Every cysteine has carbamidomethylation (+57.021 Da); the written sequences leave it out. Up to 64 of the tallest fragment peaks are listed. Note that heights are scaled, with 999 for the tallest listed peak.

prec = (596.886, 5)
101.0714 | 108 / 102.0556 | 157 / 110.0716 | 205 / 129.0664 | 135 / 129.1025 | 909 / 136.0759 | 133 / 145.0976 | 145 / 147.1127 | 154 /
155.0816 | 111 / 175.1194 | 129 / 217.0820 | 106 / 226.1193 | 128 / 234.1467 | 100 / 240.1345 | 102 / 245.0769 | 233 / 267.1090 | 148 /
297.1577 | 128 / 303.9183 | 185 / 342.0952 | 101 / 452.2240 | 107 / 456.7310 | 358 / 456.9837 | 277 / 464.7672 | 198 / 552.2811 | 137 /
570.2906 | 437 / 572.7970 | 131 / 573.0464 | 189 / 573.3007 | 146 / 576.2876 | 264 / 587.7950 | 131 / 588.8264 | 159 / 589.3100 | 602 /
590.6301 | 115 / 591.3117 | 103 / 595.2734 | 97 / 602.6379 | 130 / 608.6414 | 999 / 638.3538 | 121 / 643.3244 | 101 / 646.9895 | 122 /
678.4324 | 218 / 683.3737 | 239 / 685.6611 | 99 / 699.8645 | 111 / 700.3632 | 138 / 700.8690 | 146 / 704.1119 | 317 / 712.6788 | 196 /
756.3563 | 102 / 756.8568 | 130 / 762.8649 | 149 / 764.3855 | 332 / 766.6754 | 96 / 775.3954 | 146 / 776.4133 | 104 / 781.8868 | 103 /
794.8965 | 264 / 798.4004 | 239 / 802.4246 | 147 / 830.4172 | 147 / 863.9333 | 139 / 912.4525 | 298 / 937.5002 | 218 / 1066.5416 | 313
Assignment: KPDQTLDEDDPGAAPLKGSGTHMNDKDK (probable, 90%)
Elemental formula: C123H198N36O48S
Calculated monoisotopic mass: 2979.3880 Da
Explained intensity: 42%
Cleavages seen: 9 of 27
Order not fixed by the main ion series: K1-T5, E8-D9, G12-A14, P15-K17, G18-D27
Labelled peaks: immonium Q at 101.0714 | immonium E at 102.0556 | immonium H at 110.0716 | y1-H2O at 129.1025 | y1 at 147.1127 | b4-H2O^2+ at 226.1193 | int. AAP at 240.1345 | int. PGAA at 297.1577 | b5-H2O at 552.2811 | b5 at 570.2906 | y17^3+ at 576.2876 | y11^2+ at 595.2734 | y18^3+ at 608.6414 | y19^3+ at 646.9895 | b6 at 683.3737 | y14^2+ at 764.3855 | y22^3+ at 766.6754 | b7 at 798.4004 | y17^2+ at 863.9333 | y18^2+ at 912.4525

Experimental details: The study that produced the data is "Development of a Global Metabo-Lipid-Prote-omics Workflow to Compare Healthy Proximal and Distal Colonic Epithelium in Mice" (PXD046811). The sample material stems from Mus musculus. Conditions of this sample: genotype: wild type; health: healthy. Cleavage enzyme: trypsin. Instrument: Q Exactive HF-X; fragmentation: HCD.